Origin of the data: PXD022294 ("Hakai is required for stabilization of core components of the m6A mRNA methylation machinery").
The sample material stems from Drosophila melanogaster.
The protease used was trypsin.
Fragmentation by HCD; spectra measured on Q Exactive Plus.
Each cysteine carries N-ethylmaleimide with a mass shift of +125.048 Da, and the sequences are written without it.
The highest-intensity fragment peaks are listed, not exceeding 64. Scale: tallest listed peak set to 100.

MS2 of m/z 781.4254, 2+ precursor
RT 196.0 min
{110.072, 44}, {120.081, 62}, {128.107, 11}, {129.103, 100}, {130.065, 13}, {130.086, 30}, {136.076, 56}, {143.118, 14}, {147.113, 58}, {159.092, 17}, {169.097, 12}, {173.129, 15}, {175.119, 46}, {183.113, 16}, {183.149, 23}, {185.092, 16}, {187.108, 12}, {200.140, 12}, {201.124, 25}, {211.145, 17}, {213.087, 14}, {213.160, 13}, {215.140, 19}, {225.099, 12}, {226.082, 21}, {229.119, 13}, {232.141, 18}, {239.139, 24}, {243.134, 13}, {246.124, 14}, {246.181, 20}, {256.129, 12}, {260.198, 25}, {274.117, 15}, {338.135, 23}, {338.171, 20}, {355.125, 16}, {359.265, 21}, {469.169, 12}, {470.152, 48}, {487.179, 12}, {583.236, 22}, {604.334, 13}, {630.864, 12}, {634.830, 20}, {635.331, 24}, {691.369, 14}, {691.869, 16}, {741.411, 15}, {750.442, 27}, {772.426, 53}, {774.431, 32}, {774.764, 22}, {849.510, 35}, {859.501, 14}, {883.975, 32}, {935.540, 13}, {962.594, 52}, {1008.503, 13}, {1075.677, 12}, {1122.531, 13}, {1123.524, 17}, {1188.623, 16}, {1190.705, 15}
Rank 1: QNEDILVDYIVIK (confidence 99%)
Calculated monoisotopic mass: 1560.8399 Da
Mass error: -2.4 ppm
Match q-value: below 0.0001
Protein: SAXO downstream of blistered (Sdb, A1Z9M5)
Location: 669-681
Labelled peaks:
- y1, 147.113
- y2, 260.198
- y3, 359.265
- y6, 750.442
- y7, 849.510
- y8, 962.594
- y9, 1075.677
- y10, 1190.705
- b4, 487.179
- y1-H2O, 129.103
- y1-NH3, 130.086
- b2-H2O, 225.099
- b2-NH3, 226.082
- b3-NH3, 355.125
- b4-H2O, 469.169
- b4-NH3, 470.152
- b5-NH3, 583.236
- precursor-H2O++, 772.426
- imm(Y), 136.076